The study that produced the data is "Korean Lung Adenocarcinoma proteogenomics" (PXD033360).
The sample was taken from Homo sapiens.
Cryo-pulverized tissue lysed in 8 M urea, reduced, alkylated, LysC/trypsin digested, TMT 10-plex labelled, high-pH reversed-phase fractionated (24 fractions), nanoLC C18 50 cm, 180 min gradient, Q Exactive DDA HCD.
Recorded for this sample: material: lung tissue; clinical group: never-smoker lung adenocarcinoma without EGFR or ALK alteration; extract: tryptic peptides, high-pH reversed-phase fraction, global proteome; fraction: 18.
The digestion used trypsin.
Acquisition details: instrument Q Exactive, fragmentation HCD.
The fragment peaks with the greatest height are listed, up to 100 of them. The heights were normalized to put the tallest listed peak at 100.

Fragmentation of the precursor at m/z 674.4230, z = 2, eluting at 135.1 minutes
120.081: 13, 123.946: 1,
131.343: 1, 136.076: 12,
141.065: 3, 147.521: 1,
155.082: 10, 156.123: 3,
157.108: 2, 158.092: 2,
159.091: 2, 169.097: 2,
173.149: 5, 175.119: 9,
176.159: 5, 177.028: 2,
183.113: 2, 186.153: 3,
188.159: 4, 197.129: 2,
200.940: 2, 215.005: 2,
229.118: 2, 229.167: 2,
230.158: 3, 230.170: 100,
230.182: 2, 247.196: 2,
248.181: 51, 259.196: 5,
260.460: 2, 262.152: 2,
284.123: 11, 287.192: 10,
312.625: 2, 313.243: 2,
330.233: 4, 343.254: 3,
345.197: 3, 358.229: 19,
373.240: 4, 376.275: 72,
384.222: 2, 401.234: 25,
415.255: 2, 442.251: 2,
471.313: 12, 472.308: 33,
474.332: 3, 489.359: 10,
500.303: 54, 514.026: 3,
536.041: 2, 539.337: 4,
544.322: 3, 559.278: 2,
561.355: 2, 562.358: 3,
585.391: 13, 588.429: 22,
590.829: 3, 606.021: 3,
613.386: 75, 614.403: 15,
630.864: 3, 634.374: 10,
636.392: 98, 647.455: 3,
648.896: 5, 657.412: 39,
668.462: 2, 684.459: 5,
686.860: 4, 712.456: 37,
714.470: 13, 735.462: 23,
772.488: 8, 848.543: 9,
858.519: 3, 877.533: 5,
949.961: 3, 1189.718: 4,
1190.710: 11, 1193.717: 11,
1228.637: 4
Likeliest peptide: (tmt)-GNVIVPYK(tmt)
Estimated confidence: confident, 99%
Competing matches: none
PTMs: a TMT 6/10/11-plex tag on the N-terminus and a TMT 6/10/11-plex tag on K8; Molecular formula: C58[13C]8H108N12[15N]2O15; Calculated monoisotopic mass: 1346.8328 Da; Precursor mass error: -1.0 ppm; Backbone bonds with an ion: 7 of 7; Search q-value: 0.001; Source protein: Sodium/calcium exchanger 1 (SLC8A1, P32418); Residues: 568-575; Organism: Homo sapiens; Neutral mass: 1346.831 Da; Residues whose order the peaks leave open: none
Explained peaks: 136.076 = immonium Y, 197.129 = int VP, 230.170 = cleaved tag, 259.196 = a1, 287.192 = b1, 373.240 = a2, 376.275 = y1, 401.234 = b2, 472.308 = a3, 500.303 = b3, 539.337 = y2, 585.391 = a4, 613.386 = b4, 636.392 = y3, 684.459 = a5, 712.456 = b5, 735.462 = y4, 848.543 = y5